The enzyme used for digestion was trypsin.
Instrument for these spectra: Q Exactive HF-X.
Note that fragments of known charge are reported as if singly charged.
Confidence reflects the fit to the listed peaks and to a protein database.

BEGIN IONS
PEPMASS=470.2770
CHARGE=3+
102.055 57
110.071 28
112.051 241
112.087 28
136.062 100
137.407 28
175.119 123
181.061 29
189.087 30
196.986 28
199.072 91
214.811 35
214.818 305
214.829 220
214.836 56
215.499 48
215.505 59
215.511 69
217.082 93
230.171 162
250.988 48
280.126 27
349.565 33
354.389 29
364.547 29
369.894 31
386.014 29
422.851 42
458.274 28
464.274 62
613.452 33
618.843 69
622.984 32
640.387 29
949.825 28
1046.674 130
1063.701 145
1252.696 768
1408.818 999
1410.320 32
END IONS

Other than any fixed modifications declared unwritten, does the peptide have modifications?
Yes, this peptide has acetylation on the N-terminus, a TMT 6/10/11-plex tag on K6 and a TMT 6/10/11-plex tag on K7.

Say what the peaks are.
175.12  y1 +R
1063.70  y5
640.39  y7 2+ +SE
217.08  b2 +[Acetyl]-SS
1046.67  y5-NH3
199.07  b2-H2O
102.06  a1
189.09  a2
464.27  prec-H2O 3+
1408.82  prec
112.09  immonium R-NH3
230.17  whole tag

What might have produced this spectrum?
[Acetyl]-SSESSK[TMT6plex]K[TMT6plex]R
Estimated probability: 99%

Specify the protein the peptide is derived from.
THO complex subunit 5 (THOC5, Q13769), residues 2 to 9.